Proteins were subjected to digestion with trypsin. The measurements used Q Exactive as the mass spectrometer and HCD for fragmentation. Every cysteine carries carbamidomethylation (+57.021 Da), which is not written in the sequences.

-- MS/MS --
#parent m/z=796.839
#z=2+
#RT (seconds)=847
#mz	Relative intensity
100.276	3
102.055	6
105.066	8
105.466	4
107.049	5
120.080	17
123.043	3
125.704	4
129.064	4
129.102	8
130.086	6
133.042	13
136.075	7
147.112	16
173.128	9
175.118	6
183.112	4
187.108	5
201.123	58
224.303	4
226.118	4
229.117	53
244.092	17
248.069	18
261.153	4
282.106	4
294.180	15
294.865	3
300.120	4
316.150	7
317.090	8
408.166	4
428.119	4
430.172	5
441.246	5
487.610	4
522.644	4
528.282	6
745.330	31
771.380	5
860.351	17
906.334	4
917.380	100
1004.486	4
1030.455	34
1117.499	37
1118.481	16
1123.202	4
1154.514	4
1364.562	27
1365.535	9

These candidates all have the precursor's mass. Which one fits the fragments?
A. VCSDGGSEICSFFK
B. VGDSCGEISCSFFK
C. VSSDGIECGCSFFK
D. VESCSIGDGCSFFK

The answer is D.

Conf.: near certain
Assigned peaks: {"y1": 147.11, "y2": 294.18, "y3": 441.25, "y4": 528.28, "y6": 745.33, "y7": 860.35, "y8": 917.38, "y9": 1030.46, "y10": 1117.50, "y12": 1364.56, "b2": 229.12, "b3": 316.15, "y1-H2O": 129.10, "y1-NH3": 130.09, "a2": 201.12, "int SC": 248.07, "imm(E)": 102.06, "imm(F)": 120.08, "imm(C(cam))": 133.04}